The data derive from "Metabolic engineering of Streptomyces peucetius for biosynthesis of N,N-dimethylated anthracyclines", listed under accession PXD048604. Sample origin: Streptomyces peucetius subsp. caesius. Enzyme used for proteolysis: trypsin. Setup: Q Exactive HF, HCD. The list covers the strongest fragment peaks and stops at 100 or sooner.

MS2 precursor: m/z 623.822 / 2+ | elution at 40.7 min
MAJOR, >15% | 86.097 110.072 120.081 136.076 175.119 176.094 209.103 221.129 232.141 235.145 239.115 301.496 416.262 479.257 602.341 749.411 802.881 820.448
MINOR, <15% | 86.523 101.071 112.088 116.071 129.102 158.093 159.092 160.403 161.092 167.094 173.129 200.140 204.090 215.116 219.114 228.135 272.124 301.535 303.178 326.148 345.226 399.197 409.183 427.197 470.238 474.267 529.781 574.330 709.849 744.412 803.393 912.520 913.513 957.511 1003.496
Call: TSTHAFWLAGR [99%]
Modifications: none; Cleavages seen: 9 of 10; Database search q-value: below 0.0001; Protein match: Aldehyde dehydrogenase family protein (OGH68_26820, A0ABY6ICI6); Position in protein: 2-12; Species: Streptomyces peucetius; Measured neutral mass: 1245.629 Da; Residues whose order the peaks leave open: T1-S2
Peak annotations: y(1) (175.119); y(2) (232.141); y(3) (303.178); y(4) (416.262); y(5) (602.341); y(6) (749.411); y(7) (820.448); y(8) (957.511); y(8)^2+ (479.257); y(9)^2+ (529.781); b(4) (427.197); y(1)-NH3 (158.093); y(2)-NH3 (215.116); b(3)-H2O (272.124); b(4)-H2O (409.183); a(2) (161.092); a(4) (399.197); HA internal (209.103); AF internal (219.114); TH internal (239.115); STH internal (326.148); imm. L/I (86.097); imm. H (110.072); imm. R-NH3 (112.088); imm. F (120.081); imm. W (159.092)